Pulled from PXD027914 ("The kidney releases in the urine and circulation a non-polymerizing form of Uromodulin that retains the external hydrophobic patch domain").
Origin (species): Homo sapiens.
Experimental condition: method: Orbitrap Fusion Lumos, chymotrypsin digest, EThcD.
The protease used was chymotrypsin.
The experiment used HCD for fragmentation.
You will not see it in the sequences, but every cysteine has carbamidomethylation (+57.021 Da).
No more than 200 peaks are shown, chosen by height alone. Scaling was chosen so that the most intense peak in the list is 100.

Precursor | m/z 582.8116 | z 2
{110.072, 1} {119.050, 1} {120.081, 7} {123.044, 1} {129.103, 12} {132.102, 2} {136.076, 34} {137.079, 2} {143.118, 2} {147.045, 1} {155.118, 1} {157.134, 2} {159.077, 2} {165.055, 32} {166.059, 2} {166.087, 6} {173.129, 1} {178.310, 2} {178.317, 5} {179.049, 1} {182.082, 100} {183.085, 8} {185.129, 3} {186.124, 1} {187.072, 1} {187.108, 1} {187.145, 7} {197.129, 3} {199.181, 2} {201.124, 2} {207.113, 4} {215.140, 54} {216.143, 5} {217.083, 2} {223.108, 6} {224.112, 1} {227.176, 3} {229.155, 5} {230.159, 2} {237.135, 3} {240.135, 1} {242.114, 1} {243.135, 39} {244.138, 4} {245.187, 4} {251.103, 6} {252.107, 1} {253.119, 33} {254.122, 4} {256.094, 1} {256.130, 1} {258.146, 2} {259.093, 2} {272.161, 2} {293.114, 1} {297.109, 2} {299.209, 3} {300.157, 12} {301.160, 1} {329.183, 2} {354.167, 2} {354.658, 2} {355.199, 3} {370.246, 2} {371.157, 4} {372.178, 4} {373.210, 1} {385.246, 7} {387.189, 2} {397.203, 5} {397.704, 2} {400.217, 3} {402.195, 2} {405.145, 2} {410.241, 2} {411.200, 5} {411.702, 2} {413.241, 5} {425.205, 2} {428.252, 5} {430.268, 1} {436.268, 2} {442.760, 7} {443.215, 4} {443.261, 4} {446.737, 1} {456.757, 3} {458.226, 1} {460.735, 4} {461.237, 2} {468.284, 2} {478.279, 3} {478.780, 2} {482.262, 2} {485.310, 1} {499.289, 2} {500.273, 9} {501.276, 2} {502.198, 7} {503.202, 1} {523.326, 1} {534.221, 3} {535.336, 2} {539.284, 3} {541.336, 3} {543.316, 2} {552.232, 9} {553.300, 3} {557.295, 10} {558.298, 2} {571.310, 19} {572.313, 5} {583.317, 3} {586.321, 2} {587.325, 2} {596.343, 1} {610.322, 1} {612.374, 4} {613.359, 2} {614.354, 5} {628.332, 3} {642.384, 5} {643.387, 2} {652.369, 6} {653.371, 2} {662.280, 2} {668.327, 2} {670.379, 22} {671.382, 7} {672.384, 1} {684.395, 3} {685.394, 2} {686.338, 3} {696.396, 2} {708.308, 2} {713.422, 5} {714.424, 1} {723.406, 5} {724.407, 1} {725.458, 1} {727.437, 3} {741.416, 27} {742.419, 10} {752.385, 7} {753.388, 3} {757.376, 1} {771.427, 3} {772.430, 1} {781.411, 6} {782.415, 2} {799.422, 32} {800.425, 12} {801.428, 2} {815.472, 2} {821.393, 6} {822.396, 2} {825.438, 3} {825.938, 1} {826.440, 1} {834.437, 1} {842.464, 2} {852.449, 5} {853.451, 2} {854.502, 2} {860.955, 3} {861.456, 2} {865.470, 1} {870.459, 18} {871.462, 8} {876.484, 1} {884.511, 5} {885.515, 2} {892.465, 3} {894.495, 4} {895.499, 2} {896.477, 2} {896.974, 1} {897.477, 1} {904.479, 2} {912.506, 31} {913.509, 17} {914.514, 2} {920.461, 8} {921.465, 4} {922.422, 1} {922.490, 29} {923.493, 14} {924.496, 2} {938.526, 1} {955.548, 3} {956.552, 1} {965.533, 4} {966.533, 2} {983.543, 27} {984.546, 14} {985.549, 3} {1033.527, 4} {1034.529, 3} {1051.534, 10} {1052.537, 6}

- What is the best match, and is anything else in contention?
  IEGLKEELAY (99%)

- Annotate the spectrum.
    182.082 y1
  253.119 y2
  752.385 y6
  865.470 y7
  922.490 y8
  1051.534 y9
  243.135 b2
  300.157 b3
  413.241 b4
  541.336 b5
  670.379 b6
  799.422 b7
  400.217 b7^2
  912.506 b8
  456.757 b8^2
  983.543 b9
  904.479 y8-H2O
  1033.527 y9-H2O
  523.326 b5-H2O
  652.369 b6-H2O
  781.411 b7-H2O
  894.495 b8-H2O
  965.533 b9-H2O
  215.140 a2
  272.161 a3
  385.246 a4
  642.384 a6
  771.427 a7
  884.511 a8
  955.548 a9
  157.134 internal LA-CO
  159.077 internal EG-CO
  185.129 internal LA
  187.072 internal EG
  240.135 internal KE-H2O
  258.146 internal KE
  259.093 internal EE
  299.209 internal GLK
  354.167 internal EEL-H2O
  372.178 internal EEL
  387.189 internal KEE
  428.252 internal EGLK
  443.215 internal EELA
  500.273 internal LKEE
  136.076 immonium Y
  137.079 immonium Y 13C
  183.085 y1 13C
  216.143 a2 13C
  244.138 b2 13C
  254.122 y2 13C
  301.160 b3 13C
  501.276 internal LKEE 13C
  643.387 a6 13C
  653.371 b6-H2O 13C
  671.382 b6 13C
  672.384 b6 13C2
  753.388 y6 13C
  772.430 a7 13C
  782.415 b7-H2O 13C
  800.425 b7 13C
  801.428 b7 13C2
  885.515 a8 13C
  895.499 b8-H2O 13C
  913.509 b8 13C
  914.514 b8 13C2
  923.493 y8 13C
  924.496 y8 13C2
  956.552 a9 13C
  966.533 b9-H2O 13C
  984.546 b9 13C
  985.549 b9 13C2
  1034.529 y9-H2O 13C
  1052.537 y9 13C